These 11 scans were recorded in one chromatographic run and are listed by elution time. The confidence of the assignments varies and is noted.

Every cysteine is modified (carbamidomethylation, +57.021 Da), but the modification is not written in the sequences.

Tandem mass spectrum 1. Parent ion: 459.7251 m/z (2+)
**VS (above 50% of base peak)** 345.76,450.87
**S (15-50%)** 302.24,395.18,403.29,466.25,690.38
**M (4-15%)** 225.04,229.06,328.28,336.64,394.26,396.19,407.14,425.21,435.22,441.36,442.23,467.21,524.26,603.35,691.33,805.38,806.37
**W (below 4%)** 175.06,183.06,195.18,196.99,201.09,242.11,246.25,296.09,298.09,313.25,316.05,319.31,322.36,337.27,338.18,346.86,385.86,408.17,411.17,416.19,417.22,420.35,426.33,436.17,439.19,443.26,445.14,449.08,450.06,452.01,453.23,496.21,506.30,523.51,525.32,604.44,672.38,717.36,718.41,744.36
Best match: no peptide assigned
Observed mass: 917.436 Da

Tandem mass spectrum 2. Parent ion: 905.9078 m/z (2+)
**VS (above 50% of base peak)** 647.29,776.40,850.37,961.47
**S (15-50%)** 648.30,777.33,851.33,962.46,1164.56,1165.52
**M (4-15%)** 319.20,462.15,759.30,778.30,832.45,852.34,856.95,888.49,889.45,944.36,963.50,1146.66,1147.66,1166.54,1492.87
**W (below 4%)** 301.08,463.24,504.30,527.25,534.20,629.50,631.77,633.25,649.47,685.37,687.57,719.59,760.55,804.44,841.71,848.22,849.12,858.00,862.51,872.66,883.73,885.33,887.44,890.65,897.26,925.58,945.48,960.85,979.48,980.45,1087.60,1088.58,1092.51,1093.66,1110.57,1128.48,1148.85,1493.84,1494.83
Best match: unidentified
Observed mass: 1809.801 Da

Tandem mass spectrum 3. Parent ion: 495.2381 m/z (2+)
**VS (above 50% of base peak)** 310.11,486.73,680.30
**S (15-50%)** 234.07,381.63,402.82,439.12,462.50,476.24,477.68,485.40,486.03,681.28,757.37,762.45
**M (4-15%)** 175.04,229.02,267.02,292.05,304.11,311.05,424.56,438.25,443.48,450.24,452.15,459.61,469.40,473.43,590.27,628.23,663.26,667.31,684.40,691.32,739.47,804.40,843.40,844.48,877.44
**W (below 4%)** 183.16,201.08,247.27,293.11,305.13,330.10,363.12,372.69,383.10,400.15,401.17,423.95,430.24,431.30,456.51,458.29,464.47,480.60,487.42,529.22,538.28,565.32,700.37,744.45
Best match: NAHEIDYK
Match probability: 98%
Alternatives: none close
Molecular formula: C43H64N12O15
Calculated mass: 988.4614 Da
Precursor error: +0.2 ppm
Taxon: Thermaerobacillus caldiproteolyticus
Observed mass: 988.462 Da
Fragment matches: 310.11 y2 | 538.28 y4 | 667.31 y5 | 804.40 y6 | 402.82 y6 2+ | 438.25 y7 2+ | 452.15 b4 | 565.32 b5 | 680.30 b6 | 843.40 b7 | 292.05 y2-H2O | 663.26 b6-NH3 | 486.03 prec-H2O 2+ | 681.28 b6 13C

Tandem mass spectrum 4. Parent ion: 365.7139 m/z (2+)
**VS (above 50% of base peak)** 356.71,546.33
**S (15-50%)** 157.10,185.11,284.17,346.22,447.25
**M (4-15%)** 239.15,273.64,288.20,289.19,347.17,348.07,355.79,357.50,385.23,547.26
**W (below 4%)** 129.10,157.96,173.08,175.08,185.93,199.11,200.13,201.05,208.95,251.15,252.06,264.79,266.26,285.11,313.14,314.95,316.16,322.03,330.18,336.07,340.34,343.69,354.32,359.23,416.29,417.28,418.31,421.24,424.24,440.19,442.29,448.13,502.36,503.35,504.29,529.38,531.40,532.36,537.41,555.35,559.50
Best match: LAISGGGR
Match probability: 45%
Alternatives: none close
Observed mass: 729.413 Da
Fragment matches: 175.08 y1 | 289.19 y3 | 346.22 y4 | 546.33 y6 | 273.64 y6 2+ | 185.11 b2 | 385.23 b4 | 442.29 b5 | 416.29 y5-NH3 | 424.24 b5-H2O | 157.10 y1-H2O or a2 | 356.71 prec-H2O 2+ | 547.26 y6 13C

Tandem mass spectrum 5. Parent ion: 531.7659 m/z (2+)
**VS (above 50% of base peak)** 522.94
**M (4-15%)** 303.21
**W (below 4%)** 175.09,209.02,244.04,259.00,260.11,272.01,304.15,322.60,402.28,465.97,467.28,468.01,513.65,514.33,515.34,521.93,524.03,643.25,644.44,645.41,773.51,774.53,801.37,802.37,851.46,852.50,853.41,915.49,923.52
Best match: ECEELVKR
Match probability: 99%
Alternatives: none close
Molecular formula: C43H75N13O16S
Calculated mass: 1061.5175 Da
Precursor error: -0.3 ppm
Taxon: Thermaerobacillus caldiproteolyticus
Observed mass: 1061.517 Da
Fragment matches: 175.09 y1 | 303.21 y2 | 402.28 y3 | 515.34 y4 | 644.44 y5 | 773.51 y6 | 467.28 y7 2+ | 522.94 prec-H2O 2+ | 645.41 y5 13C | 774.53 y6 13C

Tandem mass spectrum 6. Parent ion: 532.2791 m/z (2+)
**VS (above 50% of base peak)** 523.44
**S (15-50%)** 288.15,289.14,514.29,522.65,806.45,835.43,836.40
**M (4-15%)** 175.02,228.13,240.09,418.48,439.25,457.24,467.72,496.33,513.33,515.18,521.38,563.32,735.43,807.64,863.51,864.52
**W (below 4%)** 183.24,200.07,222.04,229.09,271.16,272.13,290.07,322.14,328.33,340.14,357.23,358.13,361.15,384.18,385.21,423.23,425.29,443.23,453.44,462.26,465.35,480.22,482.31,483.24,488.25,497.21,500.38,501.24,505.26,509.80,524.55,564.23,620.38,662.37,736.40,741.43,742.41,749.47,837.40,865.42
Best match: EKGSVTTWR
Match probability: 99%
Alternatives: none close
Molecular formula: C46H74N14O15
Calculated mass: 1062.5458 Da
Precursor error: -2.0 ppm
Taxon: Thermaerobacillus caldiproteolyticus
Observed mass: 1062.544 Da
Fragment matches: 175.02 y1 | 462.26 y3 | 563.32 y4 | 662.37 y5 | 749.47 y6 | 806.45 y7 | 501.24 b5 | 240.09 b2-H2O | 384.18 b4-H2O | 483.24 b5-H2O | 523.44 prec-H2O 2+ | 564.23 y4 13C | 807.64 y7 13C

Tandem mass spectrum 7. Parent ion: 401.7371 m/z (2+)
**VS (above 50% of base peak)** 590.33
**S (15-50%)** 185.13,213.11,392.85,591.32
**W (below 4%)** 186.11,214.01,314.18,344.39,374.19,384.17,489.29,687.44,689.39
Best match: no reliable match
Observed mass: 801.460 Da

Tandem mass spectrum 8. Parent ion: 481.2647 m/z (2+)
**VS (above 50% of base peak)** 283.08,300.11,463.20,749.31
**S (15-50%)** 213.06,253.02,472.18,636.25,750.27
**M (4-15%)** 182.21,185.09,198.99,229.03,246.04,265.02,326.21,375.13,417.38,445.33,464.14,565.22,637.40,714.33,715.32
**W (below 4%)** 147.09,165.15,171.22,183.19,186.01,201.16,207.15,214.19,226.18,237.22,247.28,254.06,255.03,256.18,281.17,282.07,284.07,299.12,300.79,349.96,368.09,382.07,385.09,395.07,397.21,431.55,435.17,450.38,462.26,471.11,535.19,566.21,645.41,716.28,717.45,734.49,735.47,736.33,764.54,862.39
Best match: VLIADESSK
Match probability: 80%
Alternatives: none close
Observed mass: 960.515 Da
Fragment matches: 147.09 y1 | 565.22 y5 | 283.08 y5 2+ | 636.25 y6 | 749.31 y7 | 375.13 y7 2+ | 862.39 y8 | 213.06 b2 | 326.21 b3 | 397.21 b4 | 185.09 a2 | 472.18 prec-H2O 2+ | 566.21 y5 13C | 637.40 y6 13C | 750.27 y7 13C

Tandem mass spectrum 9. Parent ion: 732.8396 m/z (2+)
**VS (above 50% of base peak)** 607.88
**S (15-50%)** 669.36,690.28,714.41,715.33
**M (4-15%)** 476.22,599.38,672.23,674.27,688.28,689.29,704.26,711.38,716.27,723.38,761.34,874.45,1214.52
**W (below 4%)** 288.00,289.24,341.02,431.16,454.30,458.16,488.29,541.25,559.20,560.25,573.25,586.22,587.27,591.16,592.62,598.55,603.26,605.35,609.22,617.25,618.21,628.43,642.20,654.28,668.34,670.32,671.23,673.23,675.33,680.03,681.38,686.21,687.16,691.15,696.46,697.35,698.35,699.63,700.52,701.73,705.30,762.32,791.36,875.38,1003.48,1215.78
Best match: SYPNELSGGEQQR
Match probability: 99%
Alternatives: none close
Molecular formula: C60H93N19O24
Calculated mass: 1463.6641 Da
Precursor error: +0.4 ppm
Taxon: Thermaerobacillus caldiproteolyticus
Observed mass: 1463.665 Da
Fragment matches: 431.16 y3 | 560.25 y4 | 617.25 y5 | 674.27 y6 | 761.34 y7 | 874.45 y8 | 1003.48 y9 | 559.20 y10 2+ | 1214.52 y11 | 607.88 y11 2+ | 591.16 b5 | 704.26 b6 | 791.36 b7 | 573.25 b5-H2O | 686.21 b6-H2O | 675.33 y6 13C | 705.30 b6 13C | 762.32 y7 13C | 875.38 y8 13C

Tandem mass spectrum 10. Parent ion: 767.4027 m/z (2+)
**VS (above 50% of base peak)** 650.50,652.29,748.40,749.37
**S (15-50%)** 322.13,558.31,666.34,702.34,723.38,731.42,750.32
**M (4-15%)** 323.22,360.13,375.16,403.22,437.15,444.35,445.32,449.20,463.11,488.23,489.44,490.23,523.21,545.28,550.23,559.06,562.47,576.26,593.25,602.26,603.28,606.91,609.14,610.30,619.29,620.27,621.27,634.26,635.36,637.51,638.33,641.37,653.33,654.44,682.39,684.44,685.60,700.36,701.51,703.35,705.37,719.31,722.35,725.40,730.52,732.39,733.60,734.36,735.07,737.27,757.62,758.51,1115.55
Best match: YAPSPTGHLHIGGAR
Match probability: 75%
Alternatives: none close
Observed mass: 1532.791 Da
Fragment matches: 360.13 y4 | 610.30 y6 | 723.38 y7 | 1115.55 y11 | 558.31 y11 2+ | 650.50 y13 2+ | 705.37 y7-H2O | 488.23 a5

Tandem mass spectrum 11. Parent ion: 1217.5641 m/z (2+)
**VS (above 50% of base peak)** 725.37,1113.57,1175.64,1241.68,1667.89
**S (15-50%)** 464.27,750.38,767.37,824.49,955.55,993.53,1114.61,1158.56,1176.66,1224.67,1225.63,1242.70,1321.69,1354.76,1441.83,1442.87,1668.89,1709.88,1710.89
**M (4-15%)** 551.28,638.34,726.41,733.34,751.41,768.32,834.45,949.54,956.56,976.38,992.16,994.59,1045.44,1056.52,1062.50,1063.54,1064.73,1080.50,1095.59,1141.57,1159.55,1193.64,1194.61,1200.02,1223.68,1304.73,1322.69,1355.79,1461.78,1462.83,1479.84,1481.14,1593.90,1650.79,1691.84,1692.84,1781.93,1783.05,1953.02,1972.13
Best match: no peptide assigned
Observed mass: 2433.114 Da

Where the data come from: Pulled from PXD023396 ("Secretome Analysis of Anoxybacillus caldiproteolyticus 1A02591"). The sample analysed here came from Thermaerobacillus caldiproteolyticus. Secreted proteases of a thermophilic deep-sea hydrothermal vent bacterium were surveyed to understand its role in organic nitrogen degradation. The strain was grown in casein medium and the culture supernatant proteome was analysed in a single run. Culture supernatant after 12 h at 55°C in casein medium; proteins precipitated with TCA/acetone, denatured in guanidine-HCl, reduced, alkylated, trypsin digested, ZipTip C18 desalted; LC-MS/MS on LTQ Orbitrap Elite. Recorded for this sample: strain: 1A02591; material: culture supernatant (secretome); medium: casein medium (0.3% casein, 0.2% yeast extract, artificial seawater, pH 7.5); time: 12 h growth at 55°C; extract: TCA/acetone precipitated proteins, trypsin digest; genome: JAEILW000000000. Digestion was done with trypsin. Run on LTQ Orbitrap Elite, fragmented with CID. The fragment scans are low resolution (about ±0.5 m/z).